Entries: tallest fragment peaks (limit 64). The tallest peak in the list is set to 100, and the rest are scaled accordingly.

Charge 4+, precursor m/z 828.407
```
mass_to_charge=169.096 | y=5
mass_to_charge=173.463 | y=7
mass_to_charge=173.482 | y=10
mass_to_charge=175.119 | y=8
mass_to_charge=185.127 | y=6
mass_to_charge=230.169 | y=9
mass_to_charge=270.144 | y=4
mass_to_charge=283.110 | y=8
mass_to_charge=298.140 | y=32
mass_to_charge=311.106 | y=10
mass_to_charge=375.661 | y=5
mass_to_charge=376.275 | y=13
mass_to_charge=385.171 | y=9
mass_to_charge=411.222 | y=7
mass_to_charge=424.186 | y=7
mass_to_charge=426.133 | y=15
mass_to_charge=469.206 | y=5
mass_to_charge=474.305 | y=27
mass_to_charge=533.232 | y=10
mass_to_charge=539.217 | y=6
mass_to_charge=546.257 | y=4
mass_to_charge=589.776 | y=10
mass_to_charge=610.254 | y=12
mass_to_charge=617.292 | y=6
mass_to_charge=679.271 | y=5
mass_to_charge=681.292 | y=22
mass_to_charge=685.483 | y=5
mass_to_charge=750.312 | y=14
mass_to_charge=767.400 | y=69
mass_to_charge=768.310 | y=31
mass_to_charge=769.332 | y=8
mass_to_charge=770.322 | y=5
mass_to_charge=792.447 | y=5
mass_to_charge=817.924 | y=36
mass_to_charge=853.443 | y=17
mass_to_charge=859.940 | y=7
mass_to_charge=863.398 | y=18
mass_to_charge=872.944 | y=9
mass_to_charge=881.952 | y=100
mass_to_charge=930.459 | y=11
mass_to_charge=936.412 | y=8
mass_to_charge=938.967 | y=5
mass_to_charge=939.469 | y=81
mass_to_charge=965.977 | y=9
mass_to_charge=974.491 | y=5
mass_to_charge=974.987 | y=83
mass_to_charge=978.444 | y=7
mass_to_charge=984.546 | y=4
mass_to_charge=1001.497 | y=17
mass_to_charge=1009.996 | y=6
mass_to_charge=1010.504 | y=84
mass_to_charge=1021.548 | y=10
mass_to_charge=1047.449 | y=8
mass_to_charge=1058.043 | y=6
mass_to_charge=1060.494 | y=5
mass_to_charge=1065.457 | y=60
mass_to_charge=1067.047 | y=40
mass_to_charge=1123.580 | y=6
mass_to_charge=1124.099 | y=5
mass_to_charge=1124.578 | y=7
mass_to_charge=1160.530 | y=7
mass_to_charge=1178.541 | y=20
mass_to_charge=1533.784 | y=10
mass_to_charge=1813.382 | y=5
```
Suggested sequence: M[Oxidation]YDLAASPAEILAADGATPTK[TMT6plex]DNC[Carbamidomethyl]DSVIR, 0.99
Formula: C137[13C]4H229N36[15N]O50S2
Calculated mass: 3309.6060 Da
Measured neutral mass: 3309.599 Da
Fragment matches: PA internal 169.096, y1 175.119, LA internal 185.127, whole tag 230.169, ATP internal 270.144, a2 283.110, PAE internal 298.140, b2 311.106, SPAE internal 385.171, PAEI internal 411.222, b3 426.133, y4 474.305, b4 539.217, b5-CH4SO 546.257, b5 610.254, b6-CH4SO 617.292, b6 681.292, b7-H2O 750.312, y11++ 767.400, y12++ 817.924, y13++ 853.443, y7 863.398, y14-H2O++ 872.944, y14++ 881.952, y15-H2O++ 930.459, b9 936.412, y15++ 939.469, y16-H2O++ 965.977, y16++ 974.987, y8 978.444, y17-H2O++ 1001.497, y17++ 1010.504, b10-H2O 1047.449, y18-H2O++ 1058.043, b10 1065.457, y18++ 1067.047, y19++ 1123.580, b11-H2O 1160.530, b11 1178.541, y11 1533.784

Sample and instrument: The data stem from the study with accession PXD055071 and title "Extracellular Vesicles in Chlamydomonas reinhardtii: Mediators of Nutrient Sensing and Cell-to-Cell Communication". Sampled organism(s): Chlamydomonas reinhardtii. The sample was digested using trypsin. Which instrument and fragmentation? Orbitrap Fusion and HCD.